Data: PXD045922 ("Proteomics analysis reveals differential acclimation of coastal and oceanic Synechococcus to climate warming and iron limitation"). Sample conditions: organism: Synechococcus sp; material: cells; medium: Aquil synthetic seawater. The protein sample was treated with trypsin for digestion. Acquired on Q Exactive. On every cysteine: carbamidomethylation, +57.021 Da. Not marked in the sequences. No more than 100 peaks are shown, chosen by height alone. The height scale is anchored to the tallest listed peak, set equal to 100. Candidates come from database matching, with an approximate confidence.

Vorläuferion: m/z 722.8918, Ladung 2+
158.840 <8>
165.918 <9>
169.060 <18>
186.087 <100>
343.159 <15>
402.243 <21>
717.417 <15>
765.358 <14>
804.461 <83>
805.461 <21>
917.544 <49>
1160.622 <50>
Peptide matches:
1. GQVDQLSTTIINR (confidence 99%)
Modified residues: none | Precursor error: +0.6 ppm | Explained intensity: 92% | Cleavages seen: 6 of 12 | Precursor neutral mass: 1443.769 Da | Termini: one end was not made by the enzyme
Peaks accounted for:
402.243: y3
717.417: y6
804.461: y7
917.544: y8
1160.622: y10
186.087: b2
169.060: b2-17
343.159: int. QVD
805.461: y7 M+1